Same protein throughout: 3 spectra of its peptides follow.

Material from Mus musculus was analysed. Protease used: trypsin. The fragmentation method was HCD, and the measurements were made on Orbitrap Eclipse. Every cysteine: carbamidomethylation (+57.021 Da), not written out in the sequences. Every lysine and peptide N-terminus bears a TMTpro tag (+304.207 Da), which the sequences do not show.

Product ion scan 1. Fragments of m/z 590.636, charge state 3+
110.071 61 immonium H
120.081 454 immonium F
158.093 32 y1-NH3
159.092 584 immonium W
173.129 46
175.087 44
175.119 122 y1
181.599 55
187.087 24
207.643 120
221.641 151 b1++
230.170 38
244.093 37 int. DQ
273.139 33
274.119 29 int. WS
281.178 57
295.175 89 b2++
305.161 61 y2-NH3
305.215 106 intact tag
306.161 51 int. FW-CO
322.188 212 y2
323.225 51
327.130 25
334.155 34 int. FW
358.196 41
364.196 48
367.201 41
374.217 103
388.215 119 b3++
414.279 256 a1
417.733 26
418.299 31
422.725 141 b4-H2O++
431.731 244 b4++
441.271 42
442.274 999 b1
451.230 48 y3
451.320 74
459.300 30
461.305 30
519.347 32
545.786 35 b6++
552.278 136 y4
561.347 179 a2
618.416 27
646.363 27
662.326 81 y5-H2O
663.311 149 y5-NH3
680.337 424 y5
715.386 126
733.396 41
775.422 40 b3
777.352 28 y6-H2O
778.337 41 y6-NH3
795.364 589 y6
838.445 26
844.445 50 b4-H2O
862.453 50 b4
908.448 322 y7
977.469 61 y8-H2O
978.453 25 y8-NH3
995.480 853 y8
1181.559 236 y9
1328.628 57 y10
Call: HFWSIDQTEFR
Est. probability: 99%

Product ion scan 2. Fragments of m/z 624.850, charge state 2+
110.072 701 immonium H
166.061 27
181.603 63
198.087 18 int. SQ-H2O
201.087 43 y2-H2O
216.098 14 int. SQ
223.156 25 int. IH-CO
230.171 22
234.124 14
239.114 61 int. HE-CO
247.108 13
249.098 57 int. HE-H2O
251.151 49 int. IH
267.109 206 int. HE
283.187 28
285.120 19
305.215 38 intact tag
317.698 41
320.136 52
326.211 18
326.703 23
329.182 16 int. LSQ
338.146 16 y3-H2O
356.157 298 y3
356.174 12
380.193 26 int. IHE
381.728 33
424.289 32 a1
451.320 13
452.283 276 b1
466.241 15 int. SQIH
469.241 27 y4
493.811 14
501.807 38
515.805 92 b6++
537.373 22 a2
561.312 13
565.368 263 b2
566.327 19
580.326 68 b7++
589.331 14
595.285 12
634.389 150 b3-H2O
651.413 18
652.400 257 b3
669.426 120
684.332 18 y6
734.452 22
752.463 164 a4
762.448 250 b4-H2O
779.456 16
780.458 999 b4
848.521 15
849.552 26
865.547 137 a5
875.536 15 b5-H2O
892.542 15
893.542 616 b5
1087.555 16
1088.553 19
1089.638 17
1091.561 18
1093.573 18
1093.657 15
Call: FLSQIHEA
Est. probability: 99%

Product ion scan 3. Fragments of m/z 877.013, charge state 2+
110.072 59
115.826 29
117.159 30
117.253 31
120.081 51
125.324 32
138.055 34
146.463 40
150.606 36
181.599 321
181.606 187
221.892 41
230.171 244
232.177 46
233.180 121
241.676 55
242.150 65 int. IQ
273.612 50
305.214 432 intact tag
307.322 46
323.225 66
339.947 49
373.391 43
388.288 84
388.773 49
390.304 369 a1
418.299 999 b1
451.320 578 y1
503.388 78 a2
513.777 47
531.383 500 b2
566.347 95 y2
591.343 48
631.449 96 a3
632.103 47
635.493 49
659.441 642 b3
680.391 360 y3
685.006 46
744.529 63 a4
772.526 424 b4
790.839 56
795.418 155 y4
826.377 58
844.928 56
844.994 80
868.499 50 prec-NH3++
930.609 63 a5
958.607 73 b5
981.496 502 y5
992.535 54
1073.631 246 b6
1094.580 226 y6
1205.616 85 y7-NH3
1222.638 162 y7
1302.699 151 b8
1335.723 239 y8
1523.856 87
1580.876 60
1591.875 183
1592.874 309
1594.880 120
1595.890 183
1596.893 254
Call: IIQIWDNDK
Est. probability: 99%

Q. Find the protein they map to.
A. Myoferlin (Myof, Q69ZN7).